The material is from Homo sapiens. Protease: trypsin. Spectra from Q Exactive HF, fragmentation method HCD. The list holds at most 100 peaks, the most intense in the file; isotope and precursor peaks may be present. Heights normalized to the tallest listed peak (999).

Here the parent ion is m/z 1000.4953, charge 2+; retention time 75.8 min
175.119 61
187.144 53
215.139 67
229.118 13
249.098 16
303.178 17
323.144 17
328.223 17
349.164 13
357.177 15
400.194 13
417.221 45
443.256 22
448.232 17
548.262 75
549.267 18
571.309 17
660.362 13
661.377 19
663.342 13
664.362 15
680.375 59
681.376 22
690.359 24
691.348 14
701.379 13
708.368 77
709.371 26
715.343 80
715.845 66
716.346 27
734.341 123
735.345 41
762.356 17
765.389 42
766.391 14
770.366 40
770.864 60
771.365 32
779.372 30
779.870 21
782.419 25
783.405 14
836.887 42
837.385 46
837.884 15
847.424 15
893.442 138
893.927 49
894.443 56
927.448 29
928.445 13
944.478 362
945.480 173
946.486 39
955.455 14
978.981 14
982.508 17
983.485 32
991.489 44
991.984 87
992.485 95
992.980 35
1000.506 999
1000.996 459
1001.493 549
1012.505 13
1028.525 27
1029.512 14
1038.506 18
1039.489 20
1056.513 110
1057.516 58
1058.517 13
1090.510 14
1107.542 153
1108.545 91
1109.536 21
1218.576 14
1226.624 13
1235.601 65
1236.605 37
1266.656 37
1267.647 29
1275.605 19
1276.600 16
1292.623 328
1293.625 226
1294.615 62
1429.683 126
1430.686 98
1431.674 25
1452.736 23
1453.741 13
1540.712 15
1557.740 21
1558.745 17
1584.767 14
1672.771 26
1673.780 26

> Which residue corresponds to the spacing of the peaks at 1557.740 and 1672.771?
The gap amounts to 115.031; the matching residue is aspartate (D) at residue mass 115.027.

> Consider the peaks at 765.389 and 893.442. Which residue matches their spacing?
The two peaks differ by 128.053; this matches glutamine (Q), residue mass 128.059.

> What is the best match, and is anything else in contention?
TLLDQHGQYPIWMNQR
Confidence: 99%
Runners-up: none found

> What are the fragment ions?
175.119	y1
187.144	a2
215.139	b2
229.118	internal LD
303.178	y2
323.144	internal QHG
328.223	b3
357.177	internal LDQ
400.194	y3-NH3
417.221	y3
548.262	y4
549.267	y4 isotope
571.309	b5
680.375	a6
681.376	a6 isotope
690.359	b6-H2O
691.348	b6-NH3
708.368	b6
709.371	b6 isotope
715.343	y11^2
715.845	y11^2 isotope
716.346	y11^2 2nd isotope
734.341	y5
735.345	y5 isotope
765.389	b7
766.391	b7 isotope
770.366	internal PIWMNQ
770.864	y12-NH3^2
771.365	y12-NH3^2 isotope
779.372	y12^2
779.870	y12^2 isotope
836.887	y13^2
837.385	y13^2 isotope
837.884	y13^2 2nd isotope
847.424	y6
893.442	b8
894.443	b8 isotope
927.448	y7-NH3
928.445	y7-NH3 isotope
944.478	y7
945.480	y7 isotope
946.486	y7 2nd isotope
991.489	p-H2O^2
991.984	p-NH3^2
992.485	p-NH3^2 isotope
992.980	p-NH3^2 2nd isotope
1038.506	b9-H2O
1039.489	b9-NH3
1056.513	b9
1057.516	b9 isotope
1058.517	b9 2nd isotope
1090.510	y8-NH3
1107.542	y8
1108.545	y8 isotope
1218.576	y9-NH3
1235.601	y9
1236.605	y9 isotope
1266.656	b11
1275.605	y10-NH3
1276.600	y10-NH3 isotope
1292.623	y10
1293.625	y10 isotope
1429.683	y11
1430.686	y11 isotope
1452.736	b12
1453.741	b12 isotope
1540.712	y12-NH3
1557.740	y12
1558.745	y12 isotope
1672.771	y13
1673.780	y13 isotope

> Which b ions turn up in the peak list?
b2, b3, b5, b6, b7, b8, b9, b11 and b12.

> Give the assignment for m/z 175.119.
mz=175.119; ion=y1; description=the last residue (R), charge 1+

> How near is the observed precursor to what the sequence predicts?
Calc. m/z 1000.4940, error +1.3 ppm.

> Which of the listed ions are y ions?
y1, y2, y3, y4, y5, y6, y7, y8, y9, y10, y11, y12 and y13.